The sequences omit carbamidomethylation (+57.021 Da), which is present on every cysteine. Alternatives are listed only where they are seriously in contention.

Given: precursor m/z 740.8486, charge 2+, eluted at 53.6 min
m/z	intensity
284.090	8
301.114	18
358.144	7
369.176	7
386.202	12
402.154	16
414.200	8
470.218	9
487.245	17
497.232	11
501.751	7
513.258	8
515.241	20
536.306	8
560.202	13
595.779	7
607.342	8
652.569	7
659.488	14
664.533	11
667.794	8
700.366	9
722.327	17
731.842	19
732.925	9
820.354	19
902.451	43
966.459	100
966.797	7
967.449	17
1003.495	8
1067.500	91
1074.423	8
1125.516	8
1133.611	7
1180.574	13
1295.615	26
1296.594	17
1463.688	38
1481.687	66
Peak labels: 284.090 (b3-NH3), 301.114 (b3), 386.202 (a4), 414.200 (b4), 497.232 (b5-H2O), 515.241 (b5), 536.306 (y4), 560.202 (int(PM[Oxidation]DAE)), 607.342 (y5), 731.842 (p-H2O^2+), 966.459 (y8), 1067.500 (y9), 1074.423 (b10), 1180.574 (y10), 1295.615 (y11)
First choice: GQDLTPM[Oxidation]DAEFLK
Confidence: confident, 99%
Modifications: oxidation on M7
Precursor error: -6.0 ppm
Explained intensity: 49%
Cleavages seen: 7 of 12
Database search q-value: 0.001
Observed mass: 1479.683 Da
Order taken from the database: G1-Q2, P6-D8, F11-K13

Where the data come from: Protein digestion was performed with trypsin. Mass spectrometer: timsTOF Pro.